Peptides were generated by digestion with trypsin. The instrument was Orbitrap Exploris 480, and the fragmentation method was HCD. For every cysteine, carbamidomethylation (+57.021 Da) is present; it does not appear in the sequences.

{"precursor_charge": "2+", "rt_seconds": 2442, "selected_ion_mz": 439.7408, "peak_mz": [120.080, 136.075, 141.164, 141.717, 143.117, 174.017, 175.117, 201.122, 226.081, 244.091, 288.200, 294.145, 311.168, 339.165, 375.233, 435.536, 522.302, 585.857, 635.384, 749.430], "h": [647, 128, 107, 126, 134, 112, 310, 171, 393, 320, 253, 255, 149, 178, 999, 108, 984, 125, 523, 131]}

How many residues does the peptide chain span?
Its length is 7 residues.

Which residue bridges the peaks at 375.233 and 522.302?
A difference of 147.069 is observed; it matches phenylalanine (F), residue mass 147.068.

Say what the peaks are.
120.080 is imm. F, 175.117 is y1, 201.122 is internal SL, 226.081 is b2-18, 244.091 is b2, 288.200 is y2, 339.165 is b3-18, 375.233 is y3, 522.302 is y4, 635.384 is y5, 749.430 is y6

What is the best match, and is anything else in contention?
ENLFSLR (confident)

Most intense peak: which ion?
Ion y3 is the peak at m/z 375.233: the last 3 residues (SLR), charge 1+.

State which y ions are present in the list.
y1, y2, y3, y4, y5 and y6.

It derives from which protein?
UDP-N-acetylglucosamine transferase subunit ALG13 (algn-13, P92012), residues 150 to 156.